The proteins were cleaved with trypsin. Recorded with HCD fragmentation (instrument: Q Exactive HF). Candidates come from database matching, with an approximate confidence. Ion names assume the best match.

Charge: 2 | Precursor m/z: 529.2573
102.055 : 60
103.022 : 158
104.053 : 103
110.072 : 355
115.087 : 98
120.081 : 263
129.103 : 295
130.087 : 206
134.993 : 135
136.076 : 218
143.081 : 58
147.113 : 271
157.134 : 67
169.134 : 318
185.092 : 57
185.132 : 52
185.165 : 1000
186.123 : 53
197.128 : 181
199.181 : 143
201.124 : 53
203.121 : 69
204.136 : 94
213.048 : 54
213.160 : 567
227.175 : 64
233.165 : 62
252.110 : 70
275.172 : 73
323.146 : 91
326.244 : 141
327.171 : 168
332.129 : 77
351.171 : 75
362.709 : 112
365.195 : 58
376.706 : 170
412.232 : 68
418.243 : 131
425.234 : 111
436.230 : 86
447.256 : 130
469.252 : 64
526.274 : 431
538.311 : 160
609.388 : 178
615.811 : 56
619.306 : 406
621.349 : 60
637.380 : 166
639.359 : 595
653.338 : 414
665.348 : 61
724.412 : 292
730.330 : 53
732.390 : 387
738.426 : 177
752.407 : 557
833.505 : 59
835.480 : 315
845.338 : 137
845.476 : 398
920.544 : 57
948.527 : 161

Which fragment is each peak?
- 147.113: y1 +K
- 351.171: y3 +TC
- 730.330: y6 +CLY
- 213.160: b2 +VI
- 129.103: y1-18
- 130.087: y1-17
- 526.274: b5-18
- 185.165: a2
- 332.129: int. IDC
- 136.076: imm(Y)

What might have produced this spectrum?
  VIDCLYTCK (prob. 98%)
Looks chimeric with: VIILGDSGVGK (2+, m/z 529.32): y2 204.136, b3 326.244, y5 447.256, y7 619.306, y8 732.390, y9 845.476